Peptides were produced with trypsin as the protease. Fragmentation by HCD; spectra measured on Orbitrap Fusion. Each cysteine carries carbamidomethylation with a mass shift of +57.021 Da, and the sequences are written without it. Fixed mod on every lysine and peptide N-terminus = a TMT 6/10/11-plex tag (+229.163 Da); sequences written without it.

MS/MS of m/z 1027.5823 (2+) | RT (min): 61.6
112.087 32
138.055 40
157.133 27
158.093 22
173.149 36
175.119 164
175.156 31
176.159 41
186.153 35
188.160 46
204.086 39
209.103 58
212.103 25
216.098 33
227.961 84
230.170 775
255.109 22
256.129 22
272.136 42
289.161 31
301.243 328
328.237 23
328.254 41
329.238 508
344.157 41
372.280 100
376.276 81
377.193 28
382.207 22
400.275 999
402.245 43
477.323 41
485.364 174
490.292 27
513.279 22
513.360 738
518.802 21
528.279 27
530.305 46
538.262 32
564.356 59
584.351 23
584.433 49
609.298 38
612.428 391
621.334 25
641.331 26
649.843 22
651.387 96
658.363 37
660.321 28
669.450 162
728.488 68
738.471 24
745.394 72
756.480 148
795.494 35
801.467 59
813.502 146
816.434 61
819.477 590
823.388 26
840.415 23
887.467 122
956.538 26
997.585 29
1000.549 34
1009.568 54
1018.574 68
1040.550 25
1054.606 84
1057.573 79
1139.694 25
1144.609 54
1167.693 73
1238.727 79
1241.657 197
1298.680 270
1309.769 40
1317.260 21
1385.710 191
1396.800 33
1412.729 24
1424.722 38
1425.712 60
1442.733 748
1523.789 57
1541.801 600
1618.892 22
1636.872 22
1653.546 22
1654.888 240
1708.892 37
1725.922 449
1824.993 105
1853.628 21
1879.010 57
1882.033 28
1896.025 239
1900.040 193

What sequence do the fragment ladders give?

Precursor (2+) at m/z 1027.5823: neutral mass 2053.150 Da.

The y ladder begins at 19.018 (water plus a proton) and is read from the C-terminus:
y1 175.119: +156.101 = R
y2 289.161: +114.042 = N
y3 402.245: +113.084 = L/I
y4 530.305: +128.060 = Q
y5 658.363: +128.058 = Q
y6 745.394: +87.031 = S
y7 816.434: +71.040 = A
y8 887.467: +71.033 = A
y9 1000.549: +113.082 = L/I
y10 1057.573: +57.024 = G
y11 1144.609: +87.036 = S
y12 1241.657: +97.048 = P
y13 1298.680: +57.023 = G
y14 1385.710: +87.030 = S
y15 1442.733: +57.023 = G
y16 1541.801: +99.068 = V
y17 1654.888: +113.087 = L/I
y18 1725.922: +71.034 = A
How far from the last y ion to MH+? 328.24 = V with the terminal +229.16

The b series is read from the N-terminus and starts from a proton (1.007):
b1 329.238: +328.231 = V with the terminal +229.16
b2 400.275: +71.037 = A
b3 513.360: +113.085 = L/I
b4 612.428: +99.068 = V
b5 669.450: +57.022 = G
b6 756.480: +87.030 = S
b7 813.502: +57.022 = G
b9 997.585: +184.083 = possibly P + S (order not shown)
b10 1054.606: +57.021 = G
b11 1167.693: +113.087 = L/I
b12 1238.727: +71.034 = A
b13 1309.769: +71.042 = A
b14 1396.800: +87.031 = S

Match: VAIVGSGPSGLAASQQLNR, calculated mass 2053.148 Da. The mass differences alone cannot distinguish L from I.

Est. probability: 99%
What each peak is: 400.275 = b2; 230.170 = intact tag; 1442.733 = y15; 513.360 = b3; 1541.801 = y16; 329.238 = b1; 1725.922 = y18; 612.428 = b4; 301.243 = a1; 1298.680 = y13; 1654.888 = y17; 1241.657 = y12; 1385.710 = y14; 485.364 = a3; 175.119 = y1; 669.450 = b5; 756.480 = b6; 813.502 = b7; 887.467 = y8; 372.280 = a2; 1054.606 = b10; 1057.573 = y10; 1238.727 = b12; 1167.693 = b11; 745.394 = y6; 728.488 = a6; 1018.574 = parent-18^2; 816.434 = y7; 1425.712 = y15-17; 1523.789 = y16-18; 1144.609 = y11; 584.433 = a4; 530.305 = y4; 402.245 = y3; 272.136 = y2-17; 344.157 = internal SQQ; 1309.769 = b13; 1424.722 = y15-18; 658.363 = y5; 1708.892 = y18-17; 795.494 = b7-18; 1000.549 = y9; 1396.800 = b14; 216.098 = internal SQ; 112.087 = R-17 immonium; 289.161 = y2; 997.585 = b9; 641.331 = y5-17; 621.334 = y12^2; 1139.694 = a11; 1040.550 = y10-17; 738.471 = b6-18; 513.279 = y4-17; 1636.872 = y17-18; 649.843 = y13^2; 158.093 = y1-17